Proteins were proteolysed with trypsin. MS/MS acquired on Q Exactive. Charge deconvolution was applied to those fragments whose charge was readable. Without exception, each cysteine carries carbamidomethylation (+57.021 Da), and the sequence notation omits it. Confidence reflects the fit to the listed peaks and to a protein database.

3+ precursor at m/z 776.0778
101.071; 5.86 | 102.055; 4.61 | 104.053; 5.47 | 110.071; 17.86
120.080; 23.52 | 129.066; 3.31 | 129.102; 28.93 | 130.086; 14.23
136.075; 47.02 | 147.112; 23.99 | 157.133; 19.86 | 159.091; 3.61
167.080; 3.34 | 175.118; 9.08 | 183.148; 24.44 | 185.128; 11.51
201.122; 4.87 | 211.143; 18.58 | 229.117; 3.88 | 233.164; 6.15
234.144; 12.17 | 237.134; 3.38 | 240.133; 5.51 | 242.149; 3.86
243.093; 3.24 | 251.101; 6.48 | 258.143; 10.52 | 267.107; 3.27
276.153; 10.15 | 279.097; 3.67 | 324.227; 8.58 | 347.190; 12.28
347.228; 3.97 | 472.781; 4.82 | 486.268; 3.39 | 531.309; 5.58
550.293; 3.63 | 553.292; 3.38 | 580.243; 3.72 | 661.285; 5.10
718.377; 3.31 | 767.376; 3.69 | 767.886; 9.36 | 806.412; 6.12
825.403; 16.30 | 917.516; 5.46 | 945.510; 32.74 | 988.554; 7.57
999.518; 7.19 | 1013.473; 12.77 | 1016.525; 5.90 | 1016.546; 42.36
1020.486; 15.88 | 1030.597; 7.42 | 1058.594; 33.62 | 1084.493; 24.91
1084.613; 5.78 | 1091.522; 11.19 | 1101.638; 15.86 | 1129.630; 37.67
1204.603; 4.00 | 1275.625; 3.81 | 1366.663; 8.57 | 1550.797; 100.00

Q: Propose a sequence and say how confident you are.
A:
#1 IPILIHEQNAIAGMSNNYLSK [99%]

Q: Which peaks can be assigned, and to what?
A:
* 147.112 = y_1
* 234.144 = y_2
* 347.228 = y_3
* 825.403 = y_7
* 1013.473 = y_9
* 211.143 = b_2
* 324.227 = b_3
* 472.781 = b_8 2+
* 1058.594 = b_9
* 1129.630 = b_10
* 129.102 = y_1-H2O
* 130.086 = y_1-NH3
* 183.148 = a_2
* 1030.597 = a_9
* 1101.638 = a_10
* 242.149 = internal IAG
* 101.071 = imm Q
* 102.055 = imm E
* 104.053 = imm M
* 110.071 = imm H
* 136.075 = imm Y

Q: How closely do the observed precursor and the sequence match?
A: The calculated value is m/z 776.0790, and the resulting error is -1.5 ppm.

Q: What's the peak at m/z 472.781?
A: The ion observed at m/z 472.781 is b_8 2+. It represents the first 8 residues (IPILIHEQ), charge 2+.

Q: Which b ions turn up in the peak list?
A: b2, b3, b8, b9 and b10.